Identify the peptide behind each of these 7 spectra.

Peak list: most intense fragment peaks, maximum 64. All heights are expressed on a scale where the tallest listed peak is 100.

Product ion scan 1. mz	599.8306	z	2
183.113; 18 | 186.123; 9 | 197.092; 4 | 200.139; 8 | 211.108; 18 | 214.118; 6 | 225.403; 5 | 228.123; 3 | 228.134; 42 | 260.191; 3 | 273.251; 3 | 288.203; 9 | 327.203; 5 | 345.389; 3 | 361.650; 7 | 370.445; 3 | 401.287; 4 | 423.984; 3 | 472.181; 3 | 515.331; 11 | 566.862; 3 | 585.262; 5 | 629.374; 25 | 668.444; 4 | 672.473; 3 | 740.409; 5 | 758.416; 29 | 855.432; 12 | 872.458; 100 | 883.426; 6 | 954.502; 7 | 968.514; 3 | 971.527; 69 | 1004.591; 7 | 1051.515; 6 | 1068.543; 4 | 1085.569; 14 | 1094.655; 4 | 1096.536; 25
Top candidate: LNVNENNILR
ID confidence: 0.99
Chemical formula: C50H87N17O17 | Bond coverage: 8 of 9 | Stretches of unproven order: L9-R10
Matched peaks: internal NV-CO (186.12), a2+ (200.14), b2-NH3+ (211.11), internal NV (214.12), b2+ (228.13), y2+ (288.20), b3+ (327.20), y3+ (401.29), internal NENN (472.18), y4+ (515.33), y5+ (629.37), y6-H2O+ (740.41), y6+ (758.42), y7-NH3+ (855.43), y7+ (872.46), y8-NH3+ (954.50), y8+ (971.53), y9-NH3+ (1068.54), y9+ (1085.57)

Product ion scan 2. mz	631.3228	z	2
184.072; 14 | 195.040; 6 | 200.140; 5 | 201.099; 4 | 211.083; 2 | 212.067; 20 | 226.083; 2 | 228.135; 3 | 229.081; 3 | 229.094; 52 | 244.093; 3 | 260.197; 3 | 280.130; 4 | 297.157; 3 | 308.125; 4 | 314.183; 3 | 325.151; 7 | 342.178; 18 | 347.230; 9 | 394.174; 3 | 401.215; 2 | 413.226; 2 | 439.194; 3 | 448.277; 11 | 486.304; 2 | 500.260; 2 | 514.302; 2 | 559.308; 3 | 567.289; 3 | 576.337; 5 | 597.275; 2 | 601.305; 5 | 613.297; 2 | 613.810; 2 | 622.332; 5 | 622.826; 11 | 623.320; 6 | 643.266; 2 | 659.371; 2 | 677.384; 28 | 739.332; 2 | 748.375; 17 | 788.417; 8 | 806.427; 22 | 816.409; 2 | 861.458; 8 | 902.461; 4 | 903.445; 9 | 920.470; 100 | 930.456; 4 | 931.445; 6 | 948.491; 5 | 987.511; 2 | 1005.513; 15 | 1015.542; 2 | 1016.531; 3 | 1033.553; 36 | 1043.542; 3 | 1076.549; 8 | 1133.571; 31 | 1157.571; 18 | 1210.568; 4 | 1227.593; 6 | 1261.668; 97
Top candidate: NNINETQTSIK
ID confidence: 0.99
Chemical formula: C51H88N16O21 | Bond coverage: 8 of 10 | Stretches of unproven order: I10-K11
Matched peaks: internal NI-CO (200.14), a2+ (201.10), b2-H2O+ (211.08), b2-NH3+ (212.07), internal NE-H2O (226.08), internal NI (228.14), b2+ (229.09), internal NE (244.09), y2+ (260.20), a3+ (314.18), b3-NH3+ (325.15), b3+ (342.18), y3+ (347.23), b4-NH3+ (439.19), y4+ (448.28), y5-NH3+ (559.31), y5+ (576.34), y6-H2O+ (659.37), y6+ (677.38), y7-H2O+ (788.42), y7+ (806.43), y8-H2O+ (902.46), y8-NH3+ (903.45), y8+ (920.47), y9-H2O+ (1015.54), y9-NH3+ (1016.53), y9+ (1033.55)

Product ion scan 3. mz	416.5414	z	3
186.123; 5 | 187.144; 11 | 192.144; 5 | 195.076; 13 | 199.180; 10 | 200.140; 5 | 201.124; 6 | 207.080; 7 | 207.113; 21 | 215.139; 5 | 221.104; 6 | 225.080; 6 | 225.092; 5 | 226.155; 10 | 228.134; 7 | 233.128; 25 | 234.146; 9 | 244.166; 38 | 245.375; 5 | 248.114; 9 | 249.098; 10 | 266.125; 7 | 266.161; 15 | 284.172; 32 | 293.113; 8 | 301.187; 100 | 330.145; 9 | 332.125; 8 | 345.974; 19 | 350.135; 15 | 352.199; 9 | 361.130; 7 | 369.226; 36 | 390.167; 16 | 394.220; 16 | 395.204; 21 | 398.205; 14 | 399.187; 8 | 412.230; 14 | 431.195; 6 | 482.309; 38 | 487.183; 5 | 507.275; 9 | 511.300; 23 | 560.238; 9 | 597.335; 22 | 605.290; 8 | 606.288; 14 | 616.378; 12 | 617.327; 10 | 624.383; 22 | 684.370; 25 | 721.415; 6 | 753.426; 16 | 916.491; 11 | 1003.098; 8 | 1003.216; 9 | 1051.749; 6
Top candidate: M[Oxidation]SPYELVQHK
ID confidence: 0.99
Chemical formula: C55H86N14O17S | Bond coverage: 7 of 9 | Stretches of unproven order: M1-S2, H9-K10
Matched peaks: a2+ (207.08), y2-H2O+ (266.16), y2+ (284.17), b3+ (332.13), y3-H2O+ (394.22), y3-NH3+ (395.20), y3+ (412.23), b4-CH4SO+ (431.20), y8++ (507.28), y4+ (511.30), b5-CH4SO+ (560.24), y5+ (624.38), y6+ (753.43), y7+ (916.49)

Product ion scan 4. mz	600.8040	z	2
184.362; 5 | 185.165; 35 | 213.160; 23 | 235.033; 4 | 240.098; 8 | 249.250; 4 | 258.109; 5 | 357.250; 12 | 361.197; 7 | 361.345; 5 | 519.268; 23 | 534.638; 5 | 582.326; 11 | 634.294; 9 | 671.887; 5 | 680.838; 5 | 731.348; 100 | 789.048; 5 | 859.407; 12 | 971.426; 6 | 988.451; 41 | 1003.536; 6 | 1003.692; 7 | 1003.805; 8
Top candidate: VLEQPDGTWR
ID confidence: 0.99
Chemical formula: C53H81N15O17 | Bond coverage: 6 of 9 | Stretches of unproven order: V1-L2, G7-T8, W9-R10
Matched peaks: a2+ (185.17), b2+ (213.16), internal EQ-H2O (240.10), internal EQ (258.11), y2+ (361.20), y4+ (519.27), y5+ (634.29), y6+ (731.35), y7+ (859.41), y8-NH3+ (971.43), y8+ (988.45)

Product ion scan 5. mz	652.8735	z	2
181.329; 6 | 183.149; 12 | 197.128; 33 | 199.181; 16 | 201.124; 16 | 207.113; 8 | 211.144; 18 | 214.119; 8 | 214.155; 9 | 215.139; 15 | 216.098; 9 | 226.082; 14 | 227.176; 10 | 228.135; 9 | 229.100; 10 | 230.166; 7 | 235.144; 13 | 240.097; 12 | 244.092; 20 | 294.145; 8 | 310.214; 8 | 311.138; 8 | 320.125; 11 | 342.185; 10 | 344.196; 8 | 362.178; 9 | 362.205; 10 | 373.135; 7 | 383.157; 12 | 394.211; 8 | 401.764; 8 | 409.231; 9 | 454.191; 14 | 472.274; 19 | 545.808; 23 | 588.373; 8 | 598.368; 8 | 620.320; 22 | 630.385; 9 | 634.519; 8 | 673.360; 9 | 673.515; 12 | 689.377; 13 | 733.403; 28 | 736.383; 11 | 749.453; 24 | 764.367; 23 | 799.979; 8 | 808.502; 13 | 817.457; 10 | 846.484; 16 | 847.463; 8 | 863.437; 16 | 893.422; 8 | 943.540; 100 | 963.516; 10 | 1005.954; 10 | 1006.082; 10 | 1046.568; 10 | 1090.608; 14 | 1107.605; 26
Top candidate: LTFPLIMGTVGR
ID confidence: 0.90
Chemical formula: C60H101N15O15S | Bond coverage: 5 of 11 | Stretches of unproven order: L1-T2, M7-R12
Matched peaks: b2-H2O+ (197.13), b2+ (215.14), b3-H2O+ (344.20), b3+ (362.21), y9++ (472.27), y10++ (545.81), y6+ (620.32), y7+ (733.40), y8+ (846.48), y9+ (943.54), y10+ (1090.61)

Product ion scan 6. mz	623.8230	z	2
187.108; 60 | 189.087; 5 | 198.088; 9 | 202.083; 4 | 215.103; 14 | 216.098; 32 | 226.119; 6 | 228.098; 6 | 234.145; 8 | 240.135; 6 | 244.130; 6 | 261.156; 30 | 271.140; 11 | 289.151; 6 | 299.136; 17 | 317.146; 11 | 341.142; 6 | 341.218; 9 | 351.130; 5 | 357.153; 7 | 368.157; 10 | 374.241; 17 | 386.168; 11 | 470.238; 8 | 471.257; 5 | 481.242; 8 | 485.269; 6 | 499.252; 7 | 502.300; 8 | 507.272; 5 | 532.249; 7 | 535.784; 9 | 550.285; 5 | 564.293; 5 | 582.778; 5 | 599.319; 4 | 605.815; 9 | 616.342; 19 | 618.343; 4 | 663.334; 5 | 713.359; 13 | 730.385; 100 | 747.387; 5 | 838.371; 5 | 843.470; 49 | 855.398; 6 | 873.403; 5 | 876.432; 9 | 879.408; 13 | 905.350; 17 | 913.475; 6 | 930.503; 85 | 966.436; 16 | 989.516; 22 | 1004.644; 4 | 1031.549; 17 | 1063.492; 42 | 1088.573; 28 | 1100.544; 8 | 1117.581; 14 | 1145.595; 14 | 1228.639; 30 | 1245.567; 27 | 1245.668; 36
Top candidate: TGGTSINNQLNK
ID confidence: 0.99
Chemical formula: C50H87N17O20 | Bond coverage: 11 of 11 | Stretches of unproven order: none
Matched peaks: internal TS (189.09), b3-H2O+ (198.09), b3+ (216.10), y2-NH3+ (244.13), y2+ (261.16), a4+ (289.15), b4-H2O+ (299.14), b4+ (317.15), internal NNQ (357.15), y3+ (374.24), b5-H2O+ (386.17), internal INNQ (470.24), y4-NH3+ (485.27), b6-H2O+ (499.25), y4+ (502.30), y9-H2O++ (507.27), y10-H2O++ (535.78), y11-H2O++ (564.29), y5-NH3+ (599.32), y5+ (616.34), y6-NH3+ (713.36), y6+ (730.39), y7+ (843.47), b9-H2O+ (855.40), b9+ (873.40), y8-NH3+ (913.48), y8+ (930.50), y9+ (1031.55), y10+ (1088.57), b11+ (1100.54), y11+ (1145.60)

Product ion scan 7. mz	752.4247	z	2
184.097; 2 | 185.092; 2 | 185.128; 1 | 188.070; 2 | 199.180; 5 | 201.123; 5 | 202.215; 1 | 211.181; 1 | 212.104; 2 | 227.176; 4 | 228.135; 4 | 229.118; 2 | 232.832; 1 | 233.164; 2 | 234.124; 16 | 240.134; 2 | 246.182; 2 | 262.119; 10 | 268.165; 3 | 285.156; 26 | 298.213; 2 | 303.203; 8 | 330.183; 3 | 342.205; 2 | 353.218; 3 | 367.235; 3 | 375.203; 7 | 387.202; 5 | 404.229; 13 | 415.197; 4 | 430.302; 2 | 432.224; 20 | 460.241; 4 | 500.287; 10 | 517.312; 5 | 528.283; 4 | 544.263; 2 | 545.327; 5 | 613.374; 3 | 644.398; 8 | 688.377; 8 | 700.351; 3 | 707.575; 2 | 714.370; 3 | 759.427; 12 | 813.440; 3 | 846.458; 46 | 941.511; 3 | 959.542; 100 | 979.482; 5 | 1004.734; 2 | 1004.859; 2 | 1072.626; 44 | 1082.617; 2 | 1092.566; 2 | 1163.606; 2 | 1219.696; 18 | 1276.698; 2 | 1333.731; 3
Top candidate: GLNFIISDVIEGVK
ID confidence: 0.99
Chemical formula: C69H114N16O21 | Bond coverage: 10 of 13 | Stretches of unproven order: G1-L2, I10-E11, V13-K14
Matched peaks: internal II-CO (199.18), internal IS (201.12), internal II (227.18), internal LN (228.14), internal NF-CO (234.12), y2+ (246.18), internal NF (262.12), b3+ (285.16), y3+ (303.20), internal VIE (342.21), internal LNF (375.20), a4+ (404.23), b4-NH3+ (415.20), b4+ (432.22), b5-NH3+ (528.28), y5+ (545.33), y6+ (644.40), y7+ (759.43), y8+ (846.46), b9-H2O+ (941.51), y9+ (959.54), y10+ (1072.63), y11+ (1219.70), y12+ (1333.73)

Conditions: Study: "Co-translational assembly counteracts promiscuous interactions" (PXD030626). This one is from Saccharomyces cerevisiae. The peptides result from digestion with trypsin. For these measurements the instrument was Orbitrap Fusion Lumos. The peak lists were processed by MaxQuant, which moves fragments of known charge to their 1+ m/z.